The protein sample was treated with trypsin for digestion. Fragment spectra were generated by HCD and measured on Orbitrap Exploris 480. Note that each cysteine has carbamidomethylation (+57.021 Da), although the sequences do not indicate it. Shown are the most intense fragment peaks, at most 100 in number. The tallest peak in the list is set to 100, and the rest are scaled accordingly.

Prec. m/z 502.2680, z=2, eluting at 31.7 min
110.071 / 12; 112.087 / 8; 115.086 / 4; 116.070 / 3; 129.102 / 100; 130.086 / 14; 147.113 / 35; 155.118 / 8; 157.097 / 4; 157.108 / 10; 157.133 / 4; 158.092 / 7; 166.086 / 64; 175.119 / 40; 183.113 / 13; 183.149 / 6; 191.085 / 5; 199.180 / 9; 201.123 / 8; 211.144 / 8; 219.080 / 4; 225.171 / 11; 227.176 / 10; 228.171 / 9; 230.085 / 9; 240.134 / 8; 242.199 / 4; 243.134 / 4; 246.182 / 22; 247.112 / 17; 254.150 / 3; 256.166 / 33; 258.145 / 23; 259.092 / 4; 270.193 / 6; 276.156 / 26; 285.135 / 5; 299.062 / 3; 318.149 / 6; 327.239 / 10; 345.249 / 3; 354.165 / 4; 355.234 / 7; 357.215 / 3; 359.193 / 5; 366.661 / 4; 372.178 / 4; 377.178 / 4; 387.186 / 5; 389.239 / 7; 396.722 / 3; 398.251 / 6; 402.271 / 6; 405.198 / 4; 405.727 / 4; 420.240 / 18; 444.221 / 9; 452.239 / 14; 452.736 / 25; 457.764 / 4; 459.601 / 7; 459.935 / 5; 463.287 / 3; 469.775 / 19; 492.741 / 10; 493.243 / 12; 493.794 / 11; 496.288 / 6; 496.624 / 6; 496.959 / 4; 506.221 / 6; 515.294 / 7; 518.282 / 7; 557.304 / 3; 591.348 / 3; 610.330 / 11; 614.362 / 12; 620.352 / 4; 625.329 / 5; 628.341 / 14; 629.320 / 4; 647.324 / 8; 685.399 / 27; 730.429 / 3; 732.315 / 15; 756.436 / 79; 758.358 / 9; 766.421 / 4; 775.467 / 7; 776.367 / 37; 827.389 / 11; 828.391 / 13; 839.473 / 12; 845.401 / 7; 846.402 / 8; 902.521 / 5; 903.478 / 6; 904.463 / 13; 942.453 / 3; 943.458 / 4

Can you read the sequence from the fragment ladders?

At charge 2+, a precursor m/z of 502.2680 gives a neutral mass of 1002.521 Da.

y series, C-terminal residue first, counted from water plus a proton (19.018):
y1 147.113: +128.095 = K
y2 276.156: +129.043 = E
y3 405.198: +129.042 = E
y4 518.282: +113.084 = L/I
y5 647.324: +129.042 = E
y6 776.367: +129.043 = E
y7 904.463: +128.096 = K
From the last y ion to the intact peptide (MH+): 99.07 = V

Starting from a proton (1.007), the b series reads from the N-terminus:
b2 228.171: +227.164 = possibly K + V (order not shown)
b3 357.215: +129.044 = E

The assignment is VKEELEEK, and calculation gives its mass as 1002.523 Da. Note that the steps do not separate L from I.

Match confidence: 99%
What each peak is: 129.102 -> y1-H2O | 130.086 -> y1-NH3 | 147.113 -> y1 | 211.144 -> b2-NH3 | 228.171 -> b2 | 258.145 -> y2-H2O | 276.156 -> y2 | 354.165 -> int(EEL-H2O) | 357.215 -> b3 | 372.178 -> int(EEL) | 387.186 -> y3-H2O | 405.198 -> y3 | 444.221 -> y7-NH3²⁺ | 452.736 -> y7²⁺ | 518.282 -> y4 | 629.320 -> y5-H2O | 647.324 -> y5 | 758.358 -> y6-H2O | 776.367 -> y6 | 904.463 -> y7
Further peaks fit a co-eluting peptide: RLPEESDR, charge 2, m/z 501.25; its peaks: 175.119 -> y1 | 270.193 -> b2 | 377.178 -> y3 | 496.288 -> b4 | 506.221 -> y4 | 625.329 -> b5 | 732.315 -> y6 | 827.389 -> b7 | 845.401 -> y7